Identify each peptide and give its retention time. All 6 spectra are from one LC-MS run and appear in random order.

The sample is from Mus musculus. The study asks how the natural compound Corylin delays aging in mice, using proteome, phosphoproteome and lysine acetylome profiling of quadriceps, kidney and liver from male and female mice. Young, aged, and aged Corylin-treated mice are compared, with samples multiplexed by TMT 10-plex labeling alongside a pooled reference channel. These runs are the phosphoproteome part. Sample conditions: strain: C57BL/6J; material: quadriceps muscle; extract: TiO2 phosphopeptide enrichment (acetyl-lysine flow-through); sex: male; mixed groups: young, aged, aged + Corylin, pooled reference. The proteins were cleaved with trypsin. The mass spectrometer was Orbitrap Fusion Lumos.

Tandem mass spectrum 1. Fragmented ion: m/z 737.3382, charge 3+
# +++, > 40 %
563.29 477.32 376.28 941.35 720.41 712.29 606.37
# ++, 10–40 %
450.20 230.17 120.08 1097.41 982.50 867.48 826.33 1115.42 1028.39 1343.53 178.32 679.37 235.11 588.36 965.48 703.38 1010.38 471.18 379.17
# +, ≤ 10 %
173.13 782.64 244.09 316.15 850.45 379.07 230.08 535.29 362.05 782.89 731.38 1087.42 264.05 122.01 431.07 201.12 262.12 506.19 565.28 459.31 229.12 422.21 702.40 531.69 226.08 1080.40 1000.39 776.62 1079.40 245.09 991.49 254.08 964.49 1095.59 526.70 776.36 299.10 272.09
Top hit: [TMT6plex]-C[Methylthio]ALC[Methylthio]NDSSLDFNETK[TMT6plex] (very high, 99%)
Marked peaks: 563.29 (b3); 477.32 (y2); 376.28 (y1); 941.35 (b6); 720.41 (y4); 712.29 (b4); 606.37 (y3); 450.20 (b2); 230.17 (cleaved tag); 120.08 (Imm-F); 1097.41 (b8-H2O); 982.50 (y6); 867.48 (y5); 826.33 (b5); 1115.42 (b8); 1028.39 (b7); 1343.53 (b10); 588.36 (y3-H2O); 965.48 (y6-NH3); 703.38 (y4-NH3); 1010.38 (b7-H2O); 379.17 (b1); 173.13 (SL-CO internal); 244.09 (NE internal); 316.15 (SLD internal); 850.45 (y5-NH3); 379.07 (C[Methylthio]ND internal); 230.08 (ND internal); 535.29 (a3); 1087.42 (a8); 264.05 (C[Methylthio]N internal); 201.12 (SL internal); 262.12 (FN internal); 506.19 (DFNE internal); 459.31 (y2-H2O); 229.12 (LD internal); 422.21 (a2); 702.40 (y4-H2O); 226.08 (NE-H2O internal); 1000.39 (a7); 964.49 (y6-H2O); 1095.59 (y7)
Eluted at 74.4 min

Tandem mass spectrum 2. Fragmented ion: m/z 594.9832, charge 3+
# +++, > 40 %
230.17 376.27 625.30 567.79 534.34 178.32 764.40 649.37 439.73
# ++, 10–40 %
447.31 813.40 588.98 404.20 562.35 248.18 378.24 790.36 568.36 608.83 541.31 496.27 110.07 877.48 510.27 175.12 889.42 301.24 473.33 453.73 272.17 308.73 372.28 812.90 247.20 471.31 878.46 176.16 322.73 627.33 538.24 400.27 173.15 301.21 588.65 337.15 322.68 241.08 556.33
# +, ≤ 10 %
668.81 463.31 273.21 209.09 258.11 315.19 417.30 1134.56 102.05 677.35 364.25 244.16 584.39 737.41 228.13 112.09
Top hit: [TMT6plex]-REEM[Dioxidation]VLDDSAK[TMT6plex] (high, 90%)
Marked peaks: 230.17 (cleaved tag); 376.27 (y1); 625.30 (b8²⁺); 567.79 (b7²⁺); 534.34 (y3); 764.40 (y5); 649.37 (y4); 447.31 (y2); 588.98 (precursor-H2O³⁺); 404.20 (b4²⁺); 790.36 (b4-NH3); 877.48 (y6); 510.27 (b6²⁺); 889.42 (b5-NH3); 453.73 (b5²⁺); 627.33 (b3-NH3); 322.68 (b3²⁺); 668.81 (b9²⁺); 1134.56 (b7); 102.05 (Imm-E); 112.09 (Imm-R-NH3)
Eluted at 33.9 min

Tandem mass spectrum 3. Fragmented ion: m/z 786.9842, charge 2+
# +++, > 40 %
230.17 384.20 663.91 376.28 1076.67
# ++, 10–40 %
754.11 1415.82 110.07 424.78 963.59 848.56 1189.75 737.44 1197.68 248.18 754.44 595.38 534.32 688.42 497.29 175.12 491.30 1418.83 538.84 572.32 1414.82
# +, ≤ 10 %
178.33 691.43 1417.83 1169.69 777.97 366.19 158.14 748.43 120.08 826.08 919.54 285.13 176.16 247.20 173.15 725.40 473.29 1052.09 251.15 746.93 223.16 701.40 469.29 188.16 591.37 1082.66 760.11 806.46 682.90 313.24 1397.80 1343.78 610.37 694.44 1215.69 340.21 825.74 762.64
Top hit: VFHILDK[TMT6plex]DK[TMT6plex] (very high, 99%)
Marked peaks: 230.17 (cleaved tag); 384.20 (b3); 663.91 (y7²⁺); 376.28 (y1); 1076.67 (y5); 110.07 (Imm-H); 963.59 (y4); 848.56 (y3); 1189.75 (y6); 737.44 (y8²⁺); 1197.68 (b8); 595.38 (y6²⁺); 497.29 (b4); 491.30 (y2); 538.84 (y5²⁺); 1169.69 (a8); 777.97 (precursor-H2O²⁺); 366.19 (b3-H2O); 120.08 (Imm-F); 285.13 (FH internal); 725.40 (b6); 473.29 (y2-H2O); 251.15 (HI internal); 223.16 (HI-CO internal); 701.40 (LDK[TMT6plex]D internal); 469.29 (a4); 1082.66 (b7); 610.37 (b5)
Eluted at 44.7 min

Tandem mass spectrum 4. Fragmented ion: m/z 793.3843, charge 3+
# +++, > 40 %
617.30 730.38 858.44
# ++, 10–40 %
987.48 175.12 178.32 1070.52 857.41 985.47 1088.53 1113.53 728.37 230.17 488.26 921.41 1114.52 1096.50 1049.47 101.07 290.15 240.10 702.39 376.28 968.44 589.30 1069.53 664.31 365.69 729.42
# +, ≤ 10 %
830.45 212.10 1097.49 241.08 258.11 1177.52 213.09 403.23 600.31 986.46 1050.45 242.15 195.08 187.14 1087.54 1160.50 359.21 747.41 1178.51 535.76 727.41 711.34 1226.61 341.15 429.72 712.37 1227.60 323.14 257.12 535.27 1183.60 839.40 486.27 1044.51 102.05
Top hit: [TMT6plex]-EEELQQ[Deamidated]TLQQEQNM[Oxidation]LDR (high, 95%)
Marked peaks: 617.30 (b3); 730.38 (b4); 858.44 (b5); 987.48 (b6); 175.12 (y1); 1070.52 (b7-H2O); 857.41 (y7-CH4SO); 985.47 (y8-CH4SO); 1088.53 (b7); 1113.53 (y9-CH4SO); 728.37 (y6-CH4SO); 230.17 (cleaved tag); 488.26 (b2); 921.41 (y7); 1049.47 (y8); 101.07 (Imm-Q); 290.15 (y2); 702.39 (a4); 589.30 (a3); 664.31 (y5); 830.45 (a5); 258.11 (QQ[Deamidated] internal); 1177.52 (y9); 403.23 (y3); 600.31 (y5-CH4SO); 242.15 (LQ internal); 1160.50 (y9-NH3); 359.21 (b1); 1226.61 (y10-CH4SO); 712.37 (b4-H2O); 257.12 (QQ internal); 1183.60 (b8-H2O); 486.27 (y4-CH4SO); 102.05 (Imm-E)
Eluted at 62.1 min

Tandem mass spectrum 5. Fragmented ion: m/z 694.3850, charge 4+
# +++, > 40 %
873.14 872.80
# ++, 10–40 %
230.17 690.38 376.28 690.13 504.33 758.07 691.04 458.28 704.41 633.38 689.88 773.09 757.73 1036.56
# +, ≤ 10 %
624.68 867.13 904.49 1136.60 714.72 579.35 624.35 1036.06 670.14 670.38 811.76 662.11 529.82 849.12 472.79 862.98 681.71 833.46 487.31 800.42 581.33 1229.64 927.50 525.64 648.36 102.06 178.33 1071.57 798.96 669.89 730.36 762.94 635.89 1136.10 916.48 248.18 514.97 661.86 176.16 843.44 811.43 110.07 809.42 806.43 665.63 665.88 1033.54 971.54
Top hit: [TMT6plex]-LDK[TMT6plex]ENVLDRAEQ[Deamidated]AEAEQK[TMT6plex] (high, 95%)
Marked peaks: 230.17 (cleaved tag); 690.38 (precursor-NH3⁴⁺ isotope); 376.28 (y1); 690.13 (precursor-NH3⁴⁺); 504.33 (y2); 758.07 (b16³⁺ isotope); 691.04 (b14³⁺); 458.28 (b2); 704.41 (y4); 633.38 (y3); 689.88 (precursor-H2O⁴⁺); 773.09 (y16³⁺); 757.73 (b16³⁺); 1036.56 (b14²⁺ isotope); 624.68 (b12³⁺ isotope); 904.49 (y6); 1136.60 (b16²⁺ isotope); 714.72 (b15³⁺); 579.35 (b6²⁺); 624.35 (b12³⁺); 1036.06 (b14²⁺); 811.76 (y17³⁺ isotope); 529.82 (b5²⁺); 472.79 (b4²⁺); 862.98 (b11-NH3²⁺); 833.46 (y5); 487.31 (y2-NH3); 800.42 (b17³⁺); 581.33 (b11³⁺); 927.50 (b12-NH3²⁺); 102.06 (Imm-E); 1071.57 (b15²⁺); 762.94 (b9-NH3²⁺); 635.89 (b7²⁺); 1136.10 (b16²⁺); 811.43 (y17³⁺); 809.42 (y12²⁺); 1033.54 (y7); 971.54 (b13²⁺)
Eluted at 55.4 min

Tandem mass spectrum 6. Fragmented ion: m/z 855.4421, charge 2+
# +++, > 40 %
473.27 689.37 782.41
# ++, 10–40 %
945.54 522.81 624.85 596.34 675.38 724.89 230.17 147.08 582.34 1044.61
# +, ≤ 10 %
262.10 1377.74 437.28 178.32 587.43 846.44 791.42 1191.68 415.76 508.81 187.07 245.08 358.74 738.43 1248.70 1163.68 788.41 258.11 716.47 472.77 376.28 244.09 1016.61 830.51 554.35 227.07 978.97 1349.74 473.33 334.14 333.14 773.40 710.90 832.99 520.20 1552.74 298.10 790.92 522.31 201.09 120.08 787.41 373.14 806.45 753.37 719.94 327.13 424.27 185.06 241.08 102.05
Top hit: [TMT6plex]-K[TMT6plex]Q[Deamidated]NDVFGEADQ (very high, 99%)
Marked peaks: 689.37 (b8²⁺); 782.41 (b10²⁺); 945.54 (b4); 522.81 (b5²⁺); 624.85 (b7²⁺); 596.34 (b6²⁺); 724.89 (b9²⁺); 230.17 (cleaved tag); 147.08 (y1); 1044.61 (b5); 262.10 (y2); 1377.74 (b8); 587.43 (b1); 846.44 (precursor-H2O²⁺); 1191.68 (b6); 187.07 (GE internal); 245.08 (y2-NH3); 1248.70 (b7); 1163.68 (a6); 258.11 (GEA internal); 716.47 (b2); 244.09 (y2-H2O); 1016.61 (a5); 830.51 (b3); 1349.74 (a8); 334.14 (FGE internal); 333.14 (y3); 773.40 (b10-H2O²⁺); 201.09 (EA internal); 120.08 (Imm-F); 373.14 (GEAD internal); 102.05 (Imm-E)
Eluted at 40.7 min